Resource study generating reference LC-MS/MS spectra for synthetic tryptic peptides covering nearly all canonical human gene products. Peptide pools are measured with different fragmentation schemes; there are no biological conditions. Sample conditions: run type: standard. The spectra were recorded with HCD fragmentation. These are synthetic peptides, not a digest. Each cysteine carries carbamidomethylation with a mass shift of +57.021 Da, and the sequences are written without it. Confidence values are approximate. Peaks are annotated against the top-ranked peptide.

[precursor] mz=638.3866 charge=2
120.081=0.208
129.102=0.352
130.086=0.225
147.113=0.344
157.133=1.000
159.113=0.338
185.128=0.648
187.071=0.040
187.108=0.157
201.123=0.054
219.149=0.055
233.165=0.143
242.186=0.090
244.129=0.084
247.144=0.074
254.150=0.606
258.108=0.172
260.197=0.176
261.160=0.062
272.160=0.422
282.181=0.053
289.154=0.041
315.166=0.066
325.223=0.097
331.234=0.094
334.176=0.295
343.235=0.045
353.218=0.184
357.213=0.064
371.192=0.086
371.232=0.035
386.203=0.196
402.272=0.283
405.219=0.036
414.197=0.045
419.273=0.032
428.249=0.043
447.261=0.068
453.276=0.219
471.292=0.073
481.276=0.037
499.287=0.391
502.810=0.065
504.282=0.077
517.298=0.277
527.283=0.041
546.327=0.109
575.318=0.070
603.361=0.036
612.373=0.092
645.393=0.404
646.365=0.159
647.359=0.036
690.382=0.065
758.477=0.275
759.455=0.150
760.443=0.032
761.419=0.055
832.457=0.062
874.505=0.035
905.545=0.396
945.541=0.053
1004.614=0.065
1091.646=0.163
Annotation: [(157.133, "a2"), (185.128, "b2"), (254.150, "b3-H2O"), (272.160, "b3"), (645.393, "y6"), (905.545, "y8"), (499.287, "y5-H2O"), (129.102, "y1-H2O"), (147.113, "y1"), (159.113, "int SV-CO"), (334.176, "int SVF"), (402.272, "y4"), (517.298, "y5"), (758.477, "y7"), (130.086, "y1-NH3"), (453.276, "y8++"), (120.081, "F immonium"), (386.203, "int KDAA"), (353.218, "b4-H2O"), (260.197, "y2"), (258.108, "int DAA"), (1091.646, "y10"), (187.108, "int SV"), (233.165, "int FI-CO"), (546.327, "y10++"), (331.234, "y3"), (242.186, "y2-H2O"), (371.192, "int DAAL"), (244.129, "int KD"), (504.282, "int FIKD"), (247.144, "int VF"), (447.261, "int LSVF"), (315.166, "int KDA"), (502.810, "y9++"), (1004.614, "y9"), (357.213, "int IKD"), (261.160, "int FI"), (219.149, "int VF-CO"), (201.123, "int LS"), (945.541, "b9"), (343.235, "a4"), (428.249, "int IKDA"), (187.071, "int DA"), (874.505, "b8"), (371.232, "b4")]
Hits:
* ALSVFIKDAALK - 0.99
Molecular formula: C60H102N14O16 | Theoretical neutral mass: 1274.7598 Da | Precursor error: -0.9 ppm | Observed mass: 1274.759 Da